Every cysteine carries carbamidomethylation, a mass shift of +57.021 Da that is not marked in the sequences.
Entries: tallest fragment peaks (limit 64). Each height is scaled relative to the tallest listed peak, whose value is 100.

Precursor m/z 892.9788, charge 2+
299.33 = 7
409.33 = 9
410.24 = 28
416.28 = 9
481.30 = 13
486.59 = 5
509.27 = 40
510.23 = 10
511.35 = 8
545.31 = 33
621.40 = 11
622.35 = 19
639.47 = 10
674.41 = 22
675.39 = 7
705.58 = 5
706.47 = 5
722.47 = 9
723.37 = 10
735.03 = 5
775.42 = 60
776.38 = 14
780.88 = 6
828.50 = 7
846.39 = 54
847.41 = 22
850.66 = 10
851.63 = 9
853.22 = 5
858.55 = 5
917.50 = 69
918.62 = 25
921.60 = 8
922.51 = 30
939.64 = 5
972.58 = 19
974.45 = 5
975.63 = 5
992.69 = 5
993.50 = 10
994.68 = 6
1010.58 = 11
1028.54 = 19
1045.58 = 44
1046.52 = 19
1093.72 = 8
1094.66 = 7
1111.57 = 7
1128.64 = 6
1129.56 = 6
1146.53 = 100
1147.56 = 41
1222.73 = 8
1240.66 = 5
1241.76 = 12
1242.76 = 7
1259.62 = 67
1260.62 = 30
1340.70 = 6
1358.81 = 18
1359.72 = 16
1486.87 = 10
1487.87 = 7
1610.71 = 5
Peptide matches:
1. QGLQVLTQAATEELQR [0.99]
Modified residues: none
Molecular formula: C75H129N23O27
Theoretical neutral mass: 1783.9428 Da
Precursor mass error: +0.1 ppm
Backbone bonds with an ion: 12 of 15
Source protein: Cytoskeleton-associated protein CAP5.5 (TCDM_05540, V5DES7)
Annotated peaks: 299.33: b3, 409.33: b4-18, 410.24: b4-17, 416.28: y3, 509.27: b5-17, 510.23: b5-17 iso1, 545.31: y4, 621.40: b6-18, 622.35: b6-17, 639.47: b6, 674.41: y5, 675.39: y5 iso1, 722.47: b7-18, 723.37: b7-17, 735.03: y13-18^2+, 775.42: y6, 776.38: y6 iso1, 828.50: y7-18, 846.39: y7, 847.41: y7 iso1, 917.50: y8, 918.62: y8 iso1, 921.60: b9-18, 922.51: b9-17, 939.64: b9, 992.69: b10-18, 993.50: b10-17, 994.68: b10-17 iso1, 1010.58: b10, 1028.54: y9-17, 1045.58: y9, 1046.52: y9 iso1, 1093.72: b11-18, 1111.57: b11, 1128.64: y10-18, 1146.53: y10, 1147.56: y10 iso1, 1222.73: b12-18, 1240.66: b12, 1241.76: y11-18, 1242.76: y11-18 iso1, 1259.62: y11, 1260.62: y11 iso1, 1340.70: y12-18, 1358.81: y12, 1359.72: y12 iso1, 1486.87: y13, 1487.87: y13 iso1, 1610.71: b15

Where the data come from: The sample is from Trypanosoma cruzi Dm28c. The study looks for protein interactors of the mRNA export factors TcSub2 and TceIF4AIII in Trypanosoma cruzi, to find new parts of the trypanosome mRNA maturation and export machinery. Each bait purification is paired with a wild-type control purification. Experimental condition: strain: Dm28c; genotype: wild type. Proteins were cut into peptides with trypsin. Spectrometer: LTQ Orbitrap XL ETD. Fragment tolerance: 0.5 m/z.